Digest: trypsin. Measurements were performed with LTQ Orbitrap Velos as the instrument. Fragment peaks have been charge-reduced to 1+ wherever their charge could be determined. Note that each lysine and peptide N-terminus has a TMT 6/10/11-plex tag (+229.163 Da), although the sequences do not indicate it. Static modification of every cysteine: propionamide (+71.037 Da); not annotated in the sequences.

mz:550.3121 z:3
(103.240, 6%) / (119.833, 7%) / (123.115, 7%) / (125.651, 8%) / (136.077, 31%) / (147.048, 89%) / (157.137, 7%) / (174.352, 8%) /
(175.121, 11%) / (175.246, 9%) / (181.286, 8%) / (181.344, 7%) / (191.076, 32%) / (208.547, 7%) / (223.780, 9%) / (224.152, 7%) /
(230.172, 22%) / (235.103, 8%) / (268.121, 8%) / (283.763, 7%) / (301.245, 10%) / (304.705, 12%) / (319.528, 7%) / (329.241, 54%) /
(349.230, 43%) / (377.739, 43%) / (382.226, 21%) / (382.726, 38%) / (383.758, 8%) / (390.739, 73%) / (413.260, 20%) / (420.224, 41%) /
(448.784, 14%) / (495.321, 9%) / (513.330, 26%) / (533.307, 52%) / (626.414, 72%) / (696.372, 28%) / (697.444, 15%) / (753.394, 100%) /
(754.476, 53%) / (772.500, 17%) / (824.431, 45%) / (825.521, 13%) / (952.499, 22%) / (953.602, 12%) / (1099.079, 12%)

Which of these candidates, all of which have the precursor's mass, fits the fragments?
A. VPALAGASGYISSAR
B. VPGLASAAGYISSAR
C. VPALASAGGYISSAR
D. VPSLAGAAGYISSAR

(D)

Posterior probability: 99%
Explained peaks:
* 136.077 = immonium Y
* 175.121 = y1
* 230.172 = whole tag
* 301.245 = a1
* 329.241 = b1
* 420.224 = y4
* 495.321 = b3-H2O
* 513.330 = b3
* 533.307 = y5
* 626.414 = b4
* 696.372 = y6
* 697.444 = b5
* 753.394 = y7
* 754.476 = b6
* 824.431 = y8
* 952.499 = y10